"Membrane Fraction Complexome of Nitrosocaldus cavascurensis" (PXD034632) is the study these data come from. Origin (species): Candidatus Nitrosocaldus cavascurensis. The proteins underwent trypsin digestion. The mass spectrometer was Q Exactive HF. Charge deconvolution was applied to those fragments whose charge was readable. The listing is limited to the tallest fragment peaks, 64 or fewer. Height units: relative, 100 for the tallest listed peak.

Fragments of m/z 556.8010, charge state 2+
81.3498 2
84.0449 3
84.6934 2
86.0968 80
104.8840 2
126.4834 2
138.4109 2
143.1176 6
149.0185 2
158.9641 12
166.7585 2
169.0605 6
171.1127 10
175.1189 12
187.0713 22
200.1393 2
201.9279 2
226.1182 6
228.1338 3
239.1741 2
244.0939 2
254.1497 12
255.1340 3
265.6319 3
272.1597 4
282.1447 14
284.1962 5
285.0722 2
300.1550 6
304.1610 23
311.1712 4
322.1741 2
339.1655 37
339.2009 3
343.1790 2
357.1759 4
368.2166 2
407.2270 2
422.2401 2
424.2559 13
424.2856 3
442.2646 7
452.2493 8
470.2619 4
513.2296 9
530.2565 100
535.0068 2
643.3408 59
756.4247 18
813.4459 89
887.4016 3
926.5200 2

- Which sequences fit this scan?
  {"EGIGLLPEER": "99%"}

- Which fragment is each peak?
  84.0449 (immonium E-H2O), 86.0968 (immonium L/I), 143.1176 (int(GI-CO)), 169.0605 (b2-H2O), 171.1127 (int(GI)), 175.1189 (y1), 187.0713 (b2), 228.1338 (int(GIG)), 272.1597 (a3), 282.1447 (b3-H2O), 284.1962 (int(IGL)), 300.1550 (b3), 304.1610 (y2), 322.1741 (y5++), 339.1655 (b4-H2O), 357.1759 (b4), 407.2270 (y7++), 442.2646 (a5), 452.2493 (b5-H2O), 470.2619 (b5), 513.2296 (y4-NH3), 530.2565 (y4), 643.3408 (y5), 756.4247 (y6), 813.4459 (y7)

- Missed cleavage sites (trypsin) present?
  Count: 0.